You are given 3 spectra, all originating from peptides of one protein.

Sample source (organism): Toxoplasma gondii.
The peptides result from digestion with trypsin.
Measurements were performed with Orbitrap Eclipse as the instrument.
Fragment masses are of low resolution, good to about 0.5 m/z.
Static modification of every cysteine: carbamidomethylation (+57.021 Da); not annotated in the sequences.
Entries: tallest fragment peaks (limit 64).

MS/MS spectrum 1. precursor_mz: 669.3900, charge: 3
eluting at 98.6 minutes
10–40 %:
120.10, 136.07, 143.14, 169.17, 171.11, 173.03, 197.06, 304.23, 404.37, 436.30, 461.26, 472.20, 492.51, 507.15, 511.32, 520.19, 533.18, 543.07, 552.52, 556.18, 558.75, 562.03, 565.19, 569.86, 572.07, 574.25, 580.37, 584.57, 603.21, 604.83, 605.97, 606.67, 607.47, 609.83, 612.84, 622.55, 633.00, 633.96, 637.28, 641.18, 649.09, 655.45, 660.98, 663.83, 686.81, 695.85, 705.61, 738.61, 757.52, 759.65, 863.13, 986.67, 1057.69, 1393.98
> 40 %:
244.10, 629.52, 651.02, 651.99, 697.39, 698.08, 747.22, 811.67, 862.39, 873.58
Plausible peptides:
- GLLTEVPAELLLKPLDER	confident
Fragment annotation:
- 304.23: y2
- 629.52: y5
- 757.52: y6
- 649.09: y11++
- 1393.98: y12
- 697.39: y12++
- 747.22: y13++
- 811.67: y14++
- 862.39: y15++
- 612.84: y16+++
- 171.11: b2
- 143.14: a2
- 492.51: y8++ or y13-H2O+++

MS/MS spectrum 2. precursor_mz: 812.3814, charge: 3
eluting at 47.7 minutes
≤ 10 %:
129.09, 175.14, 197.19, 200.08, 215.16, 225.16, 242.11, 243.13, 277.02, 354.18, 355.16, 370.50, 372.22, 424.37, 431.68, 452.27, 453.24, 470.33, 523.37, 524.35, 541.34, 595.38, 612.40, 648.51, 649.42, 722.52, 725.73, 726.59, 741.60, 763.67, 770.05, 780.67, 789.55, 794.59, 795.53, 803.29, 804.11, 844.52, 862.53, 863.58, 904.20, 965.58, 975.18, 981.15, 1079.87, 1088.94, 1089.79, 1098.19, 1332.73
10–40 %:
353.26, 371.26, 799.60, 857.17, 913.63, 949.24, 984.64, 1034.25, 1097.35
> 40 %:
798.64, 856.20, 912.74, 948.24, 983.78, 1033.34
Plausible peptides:
- ELQVAAIDGGGESSSGDLRESSDR	confident
Fragment annotation:
- 175.14: y1
- 862.53: y7
- 648.51: y12++
- 741.60: y14++
- 770.05: y15++
- 798.64: y16++
- 856.20: y17++
- 912.74: y18++
- 948.24: y19++
- 983.78: y20++
- 1033.34: y21++
- 1097.35: y22++
- 371.26: b3
- 470.33: b4
- 541.34: b5
- 612.40: b6
- 844.52: y7-H2O
- 225.16: b2-H2O
- 353.26: b3-H2O
- 452.27: b4-H2O
- 523.37: b5-H2O
- 595.38: b6-NH3
- 215.16: a2
- 372.22: b3 13C
- 863.58: y7 13C

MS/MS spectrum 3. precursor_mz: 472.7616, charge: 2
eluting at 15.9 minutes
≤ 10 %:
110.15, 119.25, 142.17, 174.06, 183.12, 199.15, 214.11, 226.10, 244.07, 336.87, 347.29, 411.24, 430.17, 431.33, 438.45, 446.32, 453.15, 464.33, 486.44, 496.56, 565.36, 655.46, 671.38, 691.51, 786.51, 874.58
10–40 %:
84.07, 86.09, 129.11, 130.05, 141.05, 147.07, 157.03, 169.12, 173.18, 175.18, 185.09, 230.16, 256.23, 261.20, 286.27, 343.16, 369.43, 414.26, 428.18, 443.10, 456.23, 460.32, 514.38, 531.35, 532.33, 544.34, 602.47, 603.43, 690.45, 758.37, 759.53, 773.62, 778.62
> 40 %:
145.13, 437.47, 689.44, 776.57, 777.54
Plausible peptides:
- APSSAALATR	confident
Fragment annotation:
- 175.18: y1
- 347.29: y3
- 460.32: y4
- 531.35: y5
- 602.47: y6
- 689.44: y7
- 776.57: y8
- 437.47: y9++
- 169.12: b2
- 256.23: b3
- 343.16: b4
- 414.26: b5
- 514.38: y5-NH3
- 141.05: a2
- 86.09: immonium L/I
- 532.33: y5 13C
- 603.43: y6 13C
- 690.45: y7 13C
- 777.54: y8 13C

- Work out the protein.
  Uncharacterized protein (TGME49_263200, S8GMF3).

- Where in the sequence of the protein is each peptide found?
  GLLTEVPAELLLKPLDER (245-262), APSSAALATR (454-463), ELQVAAIDGGGESSSGDLRESSDR (996-1019).

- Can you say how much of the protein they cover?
  The sequence coverage is 52 of 1082 residues, equal to 5%.